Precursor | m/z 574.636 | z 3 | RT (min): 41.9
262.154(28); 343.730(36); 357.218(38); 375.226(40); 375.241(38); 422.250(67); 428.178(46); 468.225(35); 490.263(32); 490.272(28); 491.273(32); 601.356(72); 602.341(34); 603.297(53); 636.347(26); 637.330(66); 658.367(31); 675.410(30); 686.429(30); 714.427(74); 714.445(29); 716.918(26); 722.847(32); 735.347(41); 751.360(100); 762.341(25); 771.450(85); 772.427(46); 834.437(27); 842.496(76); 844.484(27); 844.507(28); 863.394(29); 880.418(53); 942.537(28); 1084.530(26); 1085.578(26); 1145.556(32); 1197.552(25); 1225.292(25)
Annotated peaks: y6 (751.360); b7 (771.450); b8 (842.496); b6 (714.427); b5 (601.356); y5 (637.330); y7 (880.418); b3 (357.218); y3 (375.241); y4 (490.263); y7-NH3 (863.394); y2 (262.154); b10 (1085.578)
Best hit: SIRPFIGAENFDISR (firm)
Modifications: none; Monoisotopic mass: 1720.8897 Da; Intensity explained: 44%; Observed mass: 1720.886 Da; Order not fixed by the main ion series: S1-R3, P4-F5, S14-R15

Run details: The sample under study is from Chryseobacterium nematophagum. The peptides come from proteins digested with trypsin. MS/MS acquired on timsTOF HT.